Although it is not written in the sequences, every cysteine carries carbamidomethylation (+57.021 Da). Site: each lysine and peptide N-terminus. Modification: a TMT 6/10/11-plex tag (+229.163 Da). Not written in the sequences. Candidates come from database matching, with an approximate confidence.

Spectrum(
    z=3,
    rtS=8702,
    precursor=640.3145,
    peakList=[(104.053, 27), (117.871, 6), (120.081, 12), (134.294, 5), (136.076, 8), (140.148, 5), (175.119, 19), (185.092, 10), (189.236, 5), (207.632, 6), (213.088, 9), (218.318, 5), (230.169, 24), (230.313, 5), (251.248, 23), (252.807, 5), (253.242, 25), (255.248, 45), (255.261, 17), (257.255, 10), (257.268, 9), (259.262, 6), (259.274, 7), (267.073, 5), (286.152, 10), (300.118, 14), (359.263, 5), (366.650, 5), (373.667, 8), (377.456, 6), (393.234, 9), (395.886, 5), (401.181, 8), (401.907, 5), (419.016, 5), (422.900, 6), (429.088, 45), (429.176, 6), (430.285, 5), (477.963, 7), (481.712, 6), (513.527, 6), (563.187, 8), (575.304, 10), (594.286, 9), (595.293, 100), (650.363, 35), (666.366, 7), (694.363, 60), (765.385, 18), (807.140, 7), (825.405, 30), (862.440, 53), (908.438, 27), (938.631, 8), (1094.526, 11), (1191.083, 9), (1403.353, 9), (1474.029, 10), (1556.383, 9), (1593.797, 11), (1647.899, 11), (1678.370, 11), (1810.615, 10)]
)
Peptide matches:
1) YSDVMTMPDSFIQR (0.99)
PTMs: only the fixed ones
Monoisotopic mass: 1917.9168 Da
Precursor mass error: +2.6 ppm
Explained intensity: 52%
Backbone bonds with an ion: 8 of 13
Source protein: Pyruvate kinase (A0A3Q2CNI3)
Position in protein: 14-27
Taxon: Cyprinodon variegatus
Peak annotations: 104.053 (immonium M) | 120.081 (immonium F) | 136.076 (immonium Y) | 175.119 (y1) | 185.092 (internal PD-CO) | 213.088 (internal PD) | 230.169 (tag ion) | 286.152 (y2-NH3) | 300.118 (internal PDS) | 393.234 (b1) | 595.293 (b3) | 650.363 (y5) | 666.366 (a4) | 694.363 (b4) | 765.385 (y6) | 825.405 (b5) | 862.440 (y7) | 908.438 (b6-H2O) | 1094.526 (y9)

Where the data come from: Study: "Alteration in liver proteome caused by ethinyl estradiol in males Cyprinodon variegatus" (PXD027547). The origin of the sample is Cyprinodon variegatus. The study asks how the synthetic estrogen ethinyl estradiol changes the liver proteome of adult male sheepshead minnow. Fish were exposed to 100 ng/L ethinyl estradiol or a DMSO solvent control for 7 days. Five pools per treatment, each of three fish, were labelled in one TMT10-plex set and split into 8 fractions. Recorded for this sample: run type: fraction series; material: liver; sex: male; TMT mix: 5 ethinyl estradiol 100 ng/L pools and 5 solvent control (DMSO) pools; time: 7 days exposure. The proteins underwent trypsin digestion. Instrument for these spectra: LTQ Orbitrap Elite.